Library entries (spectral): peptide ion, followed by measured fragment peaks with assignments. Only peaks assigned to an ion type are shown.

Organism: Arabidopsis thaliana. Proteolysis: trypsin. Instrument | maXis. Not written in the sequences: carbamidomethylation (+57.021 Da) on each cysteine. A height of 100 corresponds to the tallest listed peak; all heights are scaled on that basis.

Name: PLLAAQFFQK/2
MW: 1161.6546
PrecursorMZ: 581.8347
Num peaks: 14
211.144 55 b2
258.143 38 y2-NH3
271.139 86 int AAQ
324.228 40 b3
347.170 53 int AQF
422.237 82 y3
423.202 85 int QFF
551.294 44 y4-H2O
569.305 80 y4
594.362 44 b6
680.347 56 y5-NH3
768.405 72 y6
839.436 100 y7
952.523 78 y8
P(correct): 0.99

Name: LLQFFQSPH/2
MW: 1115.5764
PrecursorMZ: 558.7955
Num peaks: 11
227.176 34 b2
235.119 85 y2-H2O
253.129 100 y2
322.152 15 y3-H2O
340.165 42 y3
423.199 35 int QFF
450.206 30 y4-H2O
451.191 36 y4-NH3
468.219 31 y4
615.286 44 y5
762.353 21 y6
P(correct): 0.99